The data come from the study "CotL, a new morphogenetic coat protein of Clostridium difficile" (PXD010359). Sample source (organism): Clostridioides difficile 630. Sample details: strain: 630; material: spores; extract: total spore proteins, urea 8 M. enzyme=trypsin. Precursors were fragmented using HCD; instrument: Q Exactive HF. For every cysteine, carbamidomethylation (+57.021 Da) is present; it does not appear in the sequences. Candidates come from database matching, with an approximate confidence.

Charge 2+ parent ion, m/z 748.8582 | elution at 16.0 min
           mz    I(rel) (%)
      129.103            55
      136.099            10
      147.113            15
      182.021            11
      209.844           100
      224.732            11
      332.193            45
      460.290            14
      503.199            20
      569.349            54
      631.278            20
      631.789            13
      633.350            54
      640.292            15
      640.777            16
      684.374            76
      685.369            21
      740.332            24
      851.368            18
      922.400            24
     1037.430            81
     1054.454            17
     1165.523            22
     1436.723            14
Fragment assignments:
- b8, 1037.430
- y1-H2O, 129.103
- y3, 332.193
- b7, 922.400
- b9, 1165.523
- b10-H2O²⁺, 631.278
- b6, 851.368
- b10²⁺, 640.292
- y1, 147.113
- y4, 460.290
Putative peptide: RVCQFCADKNAK (prob. 0.99)
Theoretical neutral mass: 1495.7024 Da
Precursor mass error: -0.4 ppm
Explained intensity: 41%
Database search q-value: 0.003
Neutral mass: 1495.702 Da
Order not shown by the fragments: R1-C6